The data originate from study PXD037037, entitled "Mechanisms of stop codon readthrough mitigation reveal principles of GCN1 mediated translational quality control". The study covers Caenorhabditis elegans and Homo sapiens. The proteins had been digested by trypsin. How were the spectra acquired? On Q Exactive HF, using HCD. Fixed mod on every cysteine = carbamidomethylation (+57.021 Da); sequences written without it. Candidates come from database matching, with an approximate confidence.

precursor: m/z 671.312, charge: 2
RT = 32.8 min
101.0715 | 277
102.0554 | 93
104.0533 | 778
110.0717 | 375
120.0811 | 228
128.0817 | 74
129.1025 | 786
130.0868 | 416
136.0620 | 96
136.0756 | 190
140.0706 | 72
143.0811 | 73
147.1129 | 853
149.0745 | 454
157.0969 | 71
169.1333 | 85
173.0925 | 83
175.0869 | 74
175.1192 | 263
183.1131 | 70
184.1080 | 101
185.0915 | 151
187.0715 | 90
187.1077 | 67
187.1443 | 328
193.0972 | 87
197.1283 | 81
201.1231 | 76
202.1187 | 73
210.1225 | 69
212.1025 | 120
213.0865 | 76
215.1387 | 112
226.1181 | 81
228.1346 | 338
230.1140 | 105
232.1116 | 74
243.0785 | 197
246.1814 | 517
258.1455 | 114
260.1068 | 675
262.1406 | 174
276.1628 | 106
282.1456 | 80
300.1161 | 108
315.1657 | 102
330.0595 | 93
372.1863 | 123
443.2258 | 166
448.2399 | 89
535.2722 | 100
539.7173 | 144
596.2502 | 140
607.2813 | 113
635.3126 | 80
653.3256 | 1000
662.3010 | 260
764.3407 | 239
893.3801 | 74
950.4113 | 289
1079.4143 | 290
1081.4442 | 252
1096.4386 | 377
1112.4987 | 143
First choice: no confident match